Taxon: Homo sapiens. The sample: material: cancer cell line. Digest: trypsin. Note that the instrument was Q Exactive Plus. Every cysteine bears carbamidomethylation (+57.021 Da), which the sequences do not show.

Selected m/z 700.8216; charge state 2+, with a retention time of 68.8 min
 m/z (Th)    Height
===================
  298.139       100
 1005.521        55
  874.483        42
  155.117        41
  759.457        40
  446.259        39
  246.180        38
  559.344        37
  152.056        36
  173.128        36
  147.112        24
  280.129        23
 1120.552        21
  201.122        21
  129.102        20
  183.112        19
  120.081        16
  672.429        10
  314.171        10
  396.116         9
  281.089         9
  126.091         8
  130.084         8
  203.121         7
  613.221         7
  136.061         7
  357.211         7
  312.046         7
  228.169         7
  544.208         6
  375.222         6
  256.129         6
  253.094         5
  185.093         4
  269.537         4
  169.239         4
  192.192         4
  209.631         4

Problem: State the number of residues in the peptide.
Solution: The peptide has 12 residues.

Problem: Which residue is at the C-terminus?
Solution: K, lysine.

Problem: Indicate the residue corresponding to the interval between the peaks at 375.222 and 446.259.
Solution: The peaks are 71.037 apart, matching alanine (A) with residue mass 71.037.

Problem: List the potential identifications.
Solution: S[+79.9663]LDMDSIIAEVK
How sure: 99%

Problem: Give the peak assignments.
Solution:
- y(1)-H2O, 129.10
- y(1)-NH3, 130.08
- y(1), 147.11
- internal-SI-CO, 173.13
- b(2)-H3PO4, 183.11
- internal-SI, 201.12
- y(2)-H2O, 228.17
- y(2), 246.18
- a(2), 253.09
- b(2), 281.09
- b(3)-H3PO4, 298.14
- internal-IAE, 314.17
- y(3)-H2O, 357.21
- y(3), 375.22
- b(3), 396.12
- y(4), 446.26
- b(5)-H3PO4, 544.21
- y(5), 559.34
- y(6), 672.43
- y(7), 759.46
- y(8), 874.48
- y(9), 1005.52
- y(10), 1120.55

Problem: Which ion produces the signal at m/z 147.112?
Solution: m/z 147.112 corresponds to y(1), i.e. the last residue (K), charge 1+.